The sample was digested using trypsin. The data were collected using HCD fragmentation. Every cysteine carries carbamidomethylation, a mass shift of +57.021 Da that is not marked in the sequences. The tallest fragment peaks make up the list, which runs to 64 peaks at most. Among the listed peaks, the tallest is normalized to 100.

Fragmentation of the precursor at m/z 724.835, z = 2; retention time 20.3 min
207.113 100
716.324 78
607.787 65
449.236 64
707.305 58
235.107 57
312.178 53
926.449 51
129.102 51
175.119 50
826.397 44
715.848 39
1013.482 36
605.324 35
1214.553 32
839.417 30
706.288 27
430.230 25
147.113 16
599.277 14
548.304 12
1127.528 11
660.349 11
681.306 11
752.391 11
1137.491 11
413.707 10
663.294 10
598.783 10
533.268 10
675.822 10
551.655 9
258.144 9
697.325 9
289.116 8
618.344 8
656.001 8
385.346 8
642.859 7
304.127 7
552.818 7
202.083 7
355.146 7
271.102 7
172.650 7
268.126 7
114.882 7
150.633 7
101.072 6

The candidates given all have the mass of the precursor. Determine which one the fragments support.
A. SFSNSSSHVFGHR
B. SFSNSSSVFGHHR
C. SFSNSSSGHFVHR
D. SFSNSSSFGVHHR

D = SFSNSSSFGVHHR. Matches (b and y ions) = 11 for A, 12 for B, 11 for C and 14 for D.

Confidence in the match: confident, 99%
Annotated peaks: 175.119: y(1), 312.178: y(2), 449.236: y(3), 548.304: y(4), 605.324: y(5), 752.391: y(6), 839.417: y(7), 926.449: y(8), 1013.482: y(9), 1127.528: y(10), 1214.553: y(11), 607.787: y(11) 2+, 235.107: b(2), 1137.491: b(11), 598.783: y(11)-H2O 2+, 599.277: y(11)-NH3 2+, 304.127: b(3)-H2O, 207.113: a(2), 716.324: precursor-NH3 2+, 202.083: internal-SN